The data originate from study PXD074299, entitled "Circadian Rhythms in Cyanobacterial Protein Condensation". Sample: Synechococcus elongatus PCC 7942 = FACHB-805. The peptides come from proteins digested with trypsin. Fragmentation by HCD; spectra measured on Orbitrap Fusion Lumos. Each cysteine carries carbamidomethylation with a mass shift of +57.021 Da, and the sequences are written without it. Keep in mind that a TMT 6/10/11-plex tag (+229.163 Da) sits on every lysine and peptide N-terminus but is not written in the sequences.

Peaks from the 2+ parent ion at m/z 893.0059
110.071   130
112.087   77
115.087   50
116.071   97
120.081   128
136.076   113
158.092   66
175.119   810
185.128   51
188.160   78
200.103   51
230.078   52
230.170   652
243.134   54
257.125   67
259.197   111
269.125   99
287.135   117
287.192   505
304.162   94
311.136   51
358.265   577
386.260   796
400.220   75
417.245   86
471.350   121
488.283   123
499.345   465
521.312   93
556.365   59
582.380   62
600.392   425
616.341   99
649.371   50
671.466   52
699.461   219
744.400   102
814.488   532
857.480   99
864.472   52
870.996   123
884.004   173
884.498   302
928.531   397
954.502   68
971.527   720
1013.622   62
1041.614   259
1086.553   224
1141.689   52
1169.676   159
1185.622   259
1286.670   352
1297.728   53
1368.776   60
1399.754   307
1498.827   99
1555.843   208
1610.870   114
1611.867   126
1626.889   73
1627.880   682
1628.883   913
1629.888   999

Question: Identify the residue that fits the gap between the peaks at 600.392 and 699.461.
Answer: The spacing of 99.069 matches valine (V), whose residue mass is 99.068.

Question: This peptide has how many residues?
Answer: Length: 14 residues.

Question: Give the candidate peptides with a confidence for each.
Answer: {"GVLTVDNLQQALER": 0.99}

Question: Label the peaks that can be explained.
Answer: y1+ (175.119), y2+ (304.162), y3+ (417.245), y4+ (488.283), y5+ (616.341), y6+ (744.400), y7+ (857.480), y8+ (971.527), y9+ (1086.553), y10+ (1185.622), y11+ (1286.670), y12+ (1399.754), y13+ (1498.827), b1+ (287.192), b2+ (386.260), b3+ (499.345), b4+ (600.392), b5+ (699.461), b6+ (814.488), b7+ (928.531), b8+ (1041.614), b9+ (1169.676), b10+ (1297.728), b11+ (1368.776), y1-NH3+ (158.092), y2-NH3+ (287.135), y3-NH3+ (400.220), y8-NH3+ (954.502), b4-H2O+ (582.380), a1+ (259.197), a2+ (358.265), a3+ (471.350), a5+ (671.466), a8+ (1013.622), a9+ (1141.689), parent-H2O++ (884.004), parent-NH3++ (884.498), internal AL (185.128), internal QA (200.103), internal DN (230.078), internal LE (243.134), internal QQ (257.125), imm. R-NH3 (112.087), tag ion (230.170)

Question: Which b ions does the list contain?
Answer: b1, b2, b3, b4, b5, b6, b7, b8, b9, b10 and b11.

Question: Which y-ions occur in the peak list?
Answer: y1, y2, y3, y4, y5, y6, y7, y8, y9, y10, y11, y12 and y13.

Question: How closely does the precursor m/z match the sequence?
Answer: The calculated m/z equals 893.0070; accordingly, the error equals -1.3 ppm.